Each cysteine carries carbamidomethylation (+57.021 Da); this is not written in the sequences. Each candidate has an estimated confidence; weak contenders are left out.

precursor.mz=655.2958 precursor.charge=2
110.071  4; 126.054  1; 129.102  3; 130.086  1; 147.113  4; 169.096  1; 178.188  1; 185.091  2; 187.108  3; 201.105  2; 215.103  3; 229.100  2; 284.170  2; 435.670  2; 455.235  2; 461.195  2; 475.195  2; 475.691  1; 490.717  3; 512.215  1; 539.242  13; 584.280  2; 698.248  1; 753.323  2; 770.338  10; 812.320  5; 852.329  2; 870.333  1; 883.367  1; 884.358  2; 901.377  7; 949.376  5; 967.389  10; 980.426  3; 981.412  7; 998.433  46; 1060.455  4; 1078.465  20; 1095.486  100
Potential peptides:
1) VDPPMGEEGNHK - 0.99
Elemental formula: C54H84N16O20S
Precursor mass error: +0.2 ppm
Bond coverage: 8 of 11
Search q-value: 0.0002
Measured neutral mass: 1308.577 Da
Stretches of unproven order: V1-D2, G6-E7, G9-N10
What each peak is: y1 = 147.113 | y2 = 284.170 | y4 = 455.235 | y5 = 584.280 | y7 = 770.338 | y8 = 901.377 | y9 = 998.433 | y10 = 1095.486 | b2 = 215.103 | y1-H2O = 129.102 | y1-NH3 = 130.086 | y7-NH3 = 753.323 | y8-H2O = 883.367 | y8-NH3 = 884.358 | y9-H2O = 980.426 | y9-NH3 = 981.412 | y9-H2O 2+ = 490.717 | y10-NH3 = 1078.465 | y10-H2O 2+ = 539.242 | a2 = 187.108 | internal PM-CO = 201.105 | internal PM = 229.100 | internal PPMGE = 512.215 | imm. H = 110.071

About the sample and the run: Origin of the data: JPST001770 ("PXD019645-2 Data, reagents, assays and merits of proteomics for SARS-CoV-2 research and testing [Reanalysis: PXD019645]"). Cell line proteomes, deep-scale with peptide fractionation; LC-MS/MS on an Orbitrap Fusion Lumos; reanalysed with MaxQuant. Proteins were proteolysed with trypsin. Measured on Orbitrap Fusion Lumos.